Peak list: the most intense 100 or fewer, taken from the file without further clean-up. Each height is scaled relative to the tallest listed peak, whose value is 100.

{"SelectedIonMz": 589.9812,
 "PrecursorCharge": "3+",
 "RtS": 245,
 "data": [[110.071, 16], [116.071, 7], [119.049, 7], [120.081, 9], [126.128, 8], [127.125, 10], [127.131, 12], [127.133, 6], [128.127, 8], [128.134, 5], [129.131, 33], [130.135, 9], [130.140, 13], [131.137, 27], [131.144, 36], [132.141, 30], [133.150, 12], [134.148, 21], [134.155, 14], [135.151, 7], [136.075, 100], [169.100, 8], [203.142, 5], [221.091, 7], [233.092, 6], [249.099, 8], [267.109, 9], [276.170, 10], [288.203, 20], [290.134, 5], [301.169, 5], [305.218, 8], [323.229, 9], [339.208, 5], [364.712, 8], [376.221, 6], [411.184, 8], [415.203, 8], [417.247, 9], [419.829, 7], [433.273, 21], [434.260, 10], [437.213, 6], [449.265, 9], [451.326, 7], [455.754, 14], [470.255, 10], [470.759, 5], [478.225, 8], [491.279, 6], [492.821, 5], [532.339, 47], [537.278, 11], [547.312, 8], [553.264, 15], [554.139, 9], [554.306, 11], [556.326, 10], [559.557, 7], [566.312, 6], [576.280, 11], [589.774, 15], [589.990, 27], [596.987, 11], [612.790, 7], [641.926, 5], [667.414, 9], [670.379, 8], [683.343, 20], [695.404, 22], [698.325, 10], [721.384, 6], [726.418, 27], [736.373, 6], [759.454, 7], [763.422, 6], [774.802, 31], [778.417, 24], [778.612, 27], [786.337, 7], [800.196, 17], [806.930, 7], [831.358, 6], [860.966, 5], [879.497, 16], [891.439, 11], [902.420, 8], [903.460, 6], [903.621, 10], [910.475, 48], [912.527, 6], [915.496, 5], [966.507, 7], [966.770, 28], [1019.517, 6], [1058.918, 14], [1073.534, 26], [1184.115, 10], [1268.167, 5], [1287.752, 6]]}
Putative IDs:
1. [+304.2071]-QVYYGGIEHEIR, 0.99
PTMs: a TMTpro tag on the N-terminus | Molecular formula: C74[13C]7H123N19[15N]2O23 | Monoisotopic mass: 1766.9276 Da | Mass error: -3.3 ppm | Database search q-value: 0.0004 | Species: Homo sapiens | Measured neutral mass: 1766.922 Da | Stretches of unproven order: G6-I7, I11-R12
Peak labels:
  136.075 immonium Y
  910.475 y8
  532.339 b2
  131.144 reporter ion
  129.131 reporter ion
  132.141 reporter ion
  131.137 reporter ion
  1073.534 y9
  778.417 y6-H2O
  695.404 b3
  433.273 b1
  134.148 reporter ion
  683.343 y5
  288.203 y2
  110.071 immonium H
  134.155 reporter ion
  130.140 reporter ion
  133.150 reporter ion
  127.131 reporter ion
  554.306 y4
  537.278 y9^2
  127.125 reporter ion
  130.135 reporter ion
  667.414 a3
  417.247 y3
  126.128 reporter ion
  128.127 reporter ion
  135.151 reporter ion
  127.133 reporter ion
  437.213 int. GIEH
  915.496 b5
  128.134 reporter ion

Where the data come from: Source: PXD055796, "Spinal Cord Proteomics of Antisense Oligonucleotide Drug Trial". The sample was prepared from Homo sapiens. Sample details: run type: fraction series; material: spinal cord tissue; extract: high-pH reversed-phase peptide fraction; fraction: 62. Digested with trypsin. How were the spectra acquired? On Orbitrap Astral, using HCD.